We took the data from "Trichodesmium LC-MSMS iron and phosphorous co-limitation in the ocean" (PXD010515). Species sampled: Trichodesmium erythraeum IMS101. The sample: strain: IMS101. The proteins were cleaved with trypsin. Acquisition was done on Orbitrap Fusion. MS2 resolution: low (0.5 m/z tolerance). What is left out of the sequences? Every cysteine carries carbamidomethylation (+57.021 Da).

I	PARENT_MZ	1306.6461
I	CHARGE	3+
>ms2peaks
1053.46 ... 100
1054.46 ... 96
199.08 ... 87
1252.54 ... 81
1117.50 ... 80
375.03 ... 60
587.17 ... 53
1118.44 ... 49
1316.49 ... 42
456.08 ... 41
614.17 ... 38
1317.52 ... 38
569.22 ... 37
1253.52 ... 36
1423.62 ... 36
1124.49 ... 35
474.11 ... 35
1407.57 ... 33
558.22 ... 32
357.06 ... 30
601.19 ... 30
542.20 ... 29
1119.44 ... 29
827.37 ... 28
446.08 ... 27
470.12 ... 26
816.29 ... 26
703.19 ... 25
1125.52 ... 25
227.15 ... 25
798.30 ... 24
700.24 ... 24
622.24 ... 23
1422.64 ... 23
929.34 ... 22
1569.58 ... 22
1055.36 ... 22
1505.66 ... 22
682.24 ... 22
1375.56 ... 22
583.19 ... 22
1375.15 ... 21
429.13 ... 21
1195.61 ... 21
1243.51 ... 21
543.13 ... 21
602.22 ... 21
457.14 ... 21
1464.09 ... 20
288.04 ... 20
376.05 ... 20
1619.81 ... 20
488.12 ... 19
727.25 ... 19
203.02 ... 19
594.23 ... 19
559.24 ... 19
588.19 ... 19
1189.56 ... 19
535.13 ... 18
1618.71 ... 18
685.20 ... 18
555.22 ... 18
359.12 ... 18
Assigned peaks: 535.13: y5, 622.24: y6 +S, 1117.50: y11, 1316.49: y14 +GAA, 227.15: b2 +LI, 429.13: b4 +SD, 601.19: b6 +GD, 700.24: b7 +V, 929.34: b10 +SAA, 375.03: y3-H2O, 816.29: y8-H2O, 583.19: b6-H2O, 682.24: b7-H2O, 199.08: a2, 446.08: y4-H2O or y9 2+, 1505.66: b31-NH3 2+ or b31-H2O 2+, 376.05: y3-H2O M+1, 1118.44: y11 M+1, 1317.52: y14 M+1
Interpretation: LISDGDVSAAISCAFAGTNIHALM(ox)GIGAAPEGVISAAAM(ox)R
Estimated probability: 90%
Competing matches: -
Modified residues: oxidation on M24 and oxidation on M39; Elemental formula: C166H273N47O56S3; Calculated mass: 3916.9121 Da; Precursor error: +1.1 ppm; Intensity explained: 33%; Bond coverage: 9 of 39; Order not fixed by the main ion series: S3-D4, G5-D6, S8-A10, I11-I26, G27-A29, P30-I34, A36-R40